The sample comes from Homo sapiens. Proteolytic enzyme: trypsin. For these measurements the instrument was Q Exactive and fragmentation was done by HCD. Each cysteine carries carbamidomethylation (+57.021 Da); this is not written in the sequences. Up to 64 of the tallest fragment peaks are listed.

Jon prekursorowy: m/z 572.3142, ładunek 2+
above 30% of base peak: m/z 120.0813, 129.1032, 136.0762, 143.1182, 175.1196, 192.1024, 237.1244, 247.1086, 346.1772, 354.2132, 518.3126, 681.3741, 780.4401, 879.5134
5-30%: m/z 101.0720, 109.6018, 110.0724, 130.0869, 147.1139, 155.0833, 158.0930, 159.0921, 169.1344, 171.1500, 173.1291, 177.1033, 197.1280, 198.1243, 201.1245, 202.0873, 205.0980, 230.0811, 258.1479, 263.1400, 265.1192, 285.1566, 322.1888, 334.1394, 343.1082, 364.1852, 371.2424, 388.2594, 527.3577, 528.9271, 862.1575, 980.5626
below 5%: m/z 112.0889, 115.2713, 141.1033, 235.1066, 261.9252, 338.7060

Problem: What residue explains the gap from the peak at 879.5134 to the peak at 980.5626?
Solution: The observed gap, 101.0492, agrees with the residue mass of threonine (T), 101.0477.

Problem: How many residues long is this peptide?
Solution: Its length is 9 residues.

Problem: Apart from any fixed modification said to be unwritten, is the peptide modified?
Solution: Nope.

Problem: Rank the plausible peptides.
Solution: {"YTVVYFPVR": "99%"}

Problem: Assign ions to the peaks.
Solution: {"Imm-R-NH3": 112.0889, "Imm-F": 120.0813, "Imm-Y": 136.0762, "y1-NH3+": 158.0930, "int PV-CO": 169.1344, "int TV-CO": 173.1291, "y1+": 175.1196, "int PV": 197.1280, "int TV": 201.1245, "a2+": 237.1244, "b2-H2O+": 247.1086, "int VY": 263.1400, "b2+": 265.1192, "b3-H2O+": 346.1772, "y3-NH3+": 354.2132, "b3+": 364.1852, "y3+": 371.2424, "y4+": 518.3126, "y5+": 681.3741, "y6+": 780.4401, "y7+": 879.5134, "y8+": 980.5626}

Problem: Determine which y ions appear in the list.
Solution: y1, y3, y4, y5, y6, y7 and y8.

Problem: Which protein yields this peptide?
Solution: Glutathione S-transferase P (GSTP1, P09211), residues 4 to 12.

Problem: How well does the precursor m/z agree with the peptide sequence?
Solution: The calculated value is m/z 572.3135, and the resulting error is +1.2 ppm.